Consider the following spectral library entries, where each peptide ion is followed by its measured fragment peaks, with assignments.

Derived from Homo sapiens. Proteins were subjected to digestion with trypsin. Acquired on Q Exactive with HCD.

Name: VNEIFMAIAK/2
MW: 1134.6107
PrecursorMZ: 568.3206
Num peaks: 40
84.0815 123 imm. K-NH3
86.0975 999 imm. L/I
102.0564 68 imm. E
104.0539 332 imm. M
110.0723 82
120.0821 239 imm. F
129.1036 176 y1-H2O+
130.0873 67 y1-NH3+
136.0773 106
147.1153 179 y1+
169.0998 165
186.1251 129 a2+
197.0943 226 b2-NH3+
214.1212 587 b2+
216.1001 92 internal-NE-CO
218.1517 200 y2+
244.0945 208 internal-NE
326.1390 146 b3-NH3+
331.2375 146 y3+
343.1644 341 b3+
350.1548 220 internal-FMA
357.1819 68 internal-NEI
393.2151 79
402.2730 173 y4+
411.2306 275
429.2522 396
435.2451 79
463.2493 146
533.3179 213 y5+
534.3002 68
592.2872 110
599.3554 182
632.2725 75
680.3889 715 y6+
712.4362 90
731.3498 136
793.4674 341 y7+
862.4135 129
922.5195 296 y8+
1036.5725 162 y9+
Estimated probability: 0.99

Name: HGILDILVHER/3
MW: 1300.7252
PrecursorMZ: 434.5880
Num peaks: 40
98.0612 154
102.0558 98 imm. E
110.0727 596 imm. H
116.0721 480
120.0824 190
129.1038 160
132.0825 82
136.0784 188
143.0828 376
147.1137 116
156.0787 999
157.1351 100
159.0937 759
161.0944 499
170.0612 99
175.1210 243 y1+
189.0895 373
195.0894 119 b2+
209.1062 152
221.1152 139 y3++
251.1537 93
269.1630 599
270.6517 97 y4++
272.1789 99
300.1736 276
304.1632 93 y2+
322.1879 286
332.6995 454
341.2147 90
357.1596 145
382.2524 306
413.2583 236
441.2258 441 y3+
495.3360 486
536.2913 419 b5+
540.2936 454 y4+
621.3732 91
649.3749 264 b6+
653.3824 220 y5+
681.4143 470
Estimated probability: 0.99

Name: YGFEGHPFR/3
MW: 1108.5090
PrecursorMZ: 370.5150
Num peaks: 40
84.0456 55 imm. E-H2O
84.0815 32
86.0975 432
91.0555 45
102.0561 46 imm. E
110.0727 170 imm. H
116.0718 78
119.0510 77
120.0822 294 imm. F
129.1035 44
136.0774 999 imm. Y
141.1044 73
147.0461 79
158.0942 45 y1-NH3+
159.0940 54
175.1211 488 y1+
177.1046 192 internal-GF-CO
195.0891 42 internal-GH
205.0995 74 internal-GF
210.1270 35 y3++
249.1275 31 internal-FE-CO
275.1285 55
277.1221 33 internal-FE
278.6570 30 y4++
285.0156 30
294.1515 30
307.1701 34 y5++
324.1417 49
355.0782 55
362.6826 33 y6-H2O++
397.7133 30
402.2206 32 y3-NH3+
419.2451 251 y3+
445.2199 33 y7++
473.7414 49 y8++
496.2562 66
500.2330 44
556.3091 31 y4+
613.3256 124 y5+
742.3734 101 y6+
Estimated probability: 0.99